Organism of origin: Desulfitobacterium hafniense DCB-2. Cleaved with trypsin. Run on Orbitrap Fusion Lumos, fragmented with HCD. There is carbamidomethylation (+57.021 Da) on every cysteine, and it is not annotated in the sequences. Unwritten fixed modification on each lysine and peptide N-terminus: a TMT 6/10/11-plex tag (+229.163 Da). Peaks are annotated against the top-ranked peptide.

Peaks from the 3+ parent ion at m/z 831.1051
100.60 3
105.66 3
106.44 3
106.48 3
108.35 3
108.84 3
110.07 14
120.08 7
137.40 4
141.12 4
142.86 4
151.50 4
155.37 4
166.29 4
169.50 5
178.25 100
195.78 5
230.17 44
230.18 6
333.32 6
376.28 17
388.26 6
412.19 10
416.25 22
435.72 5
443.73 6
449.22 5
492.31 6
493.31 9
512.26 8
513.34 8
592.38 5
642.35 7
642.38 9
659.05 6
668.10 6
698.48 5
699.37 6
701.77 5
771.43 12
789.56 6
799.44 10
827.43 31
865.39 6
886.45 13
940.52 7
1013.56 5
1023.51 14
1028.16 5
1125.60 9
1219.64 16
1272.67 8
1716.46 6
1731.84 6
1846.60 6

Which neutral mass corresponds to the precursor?
The neutral mass is 2490.293 Da, from (m/z − 1.00728) × 3.

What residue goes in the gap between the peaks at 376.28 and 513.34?
The gap is 137.06, which matches histidine (H), residue mass 137.06.

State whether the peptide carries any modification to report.
No, nothing to report.

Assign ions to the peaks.
m/z 376.28: y1
m/z 513.34: y2
m/z 642.38: y3
m/z 771.43: y4
m/z 886.45: y5
m/z 443.73: y5++
m/z 1023.51: y6
m/z 512.26: y6++
m/z 1219.64: y8
m/z 416.25: b1
m/z 642.35: b3
m/z 699.37: b4
m/z 827.43: b5
m/z 940.52: b6
m/z 1125.60: b8
m/z 1272.67: b9
m/z 388.26: a1
m/z 799.44: a5
m/z 412.19: int PEGQ
m/z 449.22: int PVHD
m/z 110.07: immonium H
m/z 120.08: immonium F
m/z 230.17: cleaved tag

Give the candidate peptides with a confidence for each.
WPEGQIGQFPVHDEEHK (confident, 99%)

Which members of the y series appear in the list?
y1, y2, y3, y4, y5, y6 and y8.

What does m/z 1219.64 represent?
m/z: 1219.64 | Ion: y8 | Description: the last 8 residues (PVHDEEHK), charge 1+

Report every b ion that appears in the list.
b1, b3, b4, b5, b6, b8 and b9.

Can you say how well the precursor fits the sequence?
The calculated value is m/z 831.0972, and the resulting error is +9.5 ppm.